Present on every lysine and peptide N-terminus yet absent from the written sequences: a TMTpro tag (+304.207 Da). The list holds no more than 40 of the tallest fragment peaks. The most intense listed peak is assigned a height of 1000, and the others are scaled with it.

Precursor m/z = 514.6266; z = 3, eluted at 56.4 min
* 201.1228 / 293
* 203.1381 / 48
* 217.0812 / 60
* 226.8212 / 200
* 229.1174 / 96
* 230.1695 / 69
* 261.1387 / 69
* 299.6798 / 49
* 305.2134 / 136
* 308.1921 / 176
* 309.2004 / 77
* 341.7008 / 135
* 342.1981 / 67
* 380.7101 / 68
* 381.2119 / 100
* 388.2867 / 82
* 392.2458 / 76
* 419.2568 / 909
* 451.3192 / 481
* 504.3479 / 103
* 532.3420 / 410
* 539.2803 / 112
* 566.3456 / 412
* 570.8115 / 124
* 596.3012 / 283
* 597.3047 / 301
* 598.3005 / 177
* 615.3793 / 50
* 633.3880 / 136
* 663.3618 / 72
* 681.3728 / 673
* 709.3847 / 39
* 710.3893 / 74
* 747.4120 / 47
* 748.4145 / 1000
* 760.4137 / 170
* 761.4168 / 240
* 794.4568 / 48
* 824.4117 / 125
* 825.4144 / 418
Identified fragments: y1 at 451.3192; y2 at 566.3456; y3 at 681.3728; y4 at 794.4568; b1 at 419.2568; b2 at 532.3420; b3 at 633.3880; b4 at 748.4145; y3-H2O at 663.3618; b3-H2O at 615.3793; a2 at 504.3479; internal DI-CO at 201.1228; internal TD at 217.0812; internal DI at 229.1174; tag ion at 305.2134
Interpretation: NITDIDDK - 0.99
Mass error: -0.9 ppm; Matched intensity: 59%; Cleavages seen: 7 of 7; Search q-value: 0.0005; Order not fixed by the main ion series: none

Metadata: The sample was digested using trypsin. Acquired on Orbitrap Fusion Lumos.